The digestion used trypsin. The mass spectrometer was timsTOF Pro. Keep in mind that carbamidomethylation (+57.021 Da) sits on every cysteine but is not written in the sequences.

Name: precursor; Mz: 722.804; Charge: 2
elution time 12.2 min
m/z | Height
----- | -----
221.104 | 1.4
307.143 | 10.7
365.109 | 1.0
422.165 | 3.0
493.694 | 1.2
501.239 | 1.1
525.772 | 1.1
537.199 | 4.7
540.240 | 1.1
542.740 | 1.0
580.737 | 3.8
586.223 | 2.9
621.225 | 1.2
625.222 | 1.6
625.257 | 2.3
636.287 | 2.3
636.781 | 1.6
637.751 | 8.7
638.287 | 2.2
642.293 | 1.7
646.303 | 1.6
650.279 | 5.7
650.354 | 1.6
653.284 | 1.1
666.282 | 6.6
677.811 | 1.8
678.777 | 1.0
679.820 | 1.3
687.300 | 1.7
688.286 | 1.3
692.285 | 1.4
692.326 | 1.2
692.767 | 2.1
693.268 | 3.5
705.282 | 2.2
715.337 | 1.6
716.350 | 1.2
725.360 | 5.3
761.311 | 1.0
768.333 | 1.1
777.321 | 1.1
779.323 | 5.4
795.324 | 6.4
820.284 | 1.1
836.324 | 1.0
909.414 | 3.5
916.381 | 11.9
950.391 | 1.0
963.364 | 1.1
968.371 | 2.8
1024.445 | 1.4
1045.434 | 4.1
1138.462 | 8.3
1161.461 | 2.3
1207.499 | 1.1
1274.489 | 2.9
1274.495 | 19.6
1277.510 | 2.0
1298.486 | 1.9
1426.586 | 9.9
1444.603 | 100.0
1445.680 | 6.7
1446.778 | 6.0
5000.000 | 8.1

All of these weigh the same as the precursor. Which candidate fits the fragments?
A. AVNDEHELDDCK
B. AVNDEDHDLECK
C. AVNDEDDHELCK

A - AVNDEHELDDCK.

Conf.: 0.99
Peak identities: 1444.603: p; 1274.495: y10; 916.381: y7; 307.143: y2; 637.751: y10++; 1138.462: b10; 666.282: b6; 795.324: b7; 650.279: y5; 779.323: y6; 537.199: y4; 1045.434: y8; 422.165: y3; 638.287: a6; 1298.486: b11; 777.321: b7-H2O; 678.777: y11-NH3++; 761.311: y6-H2O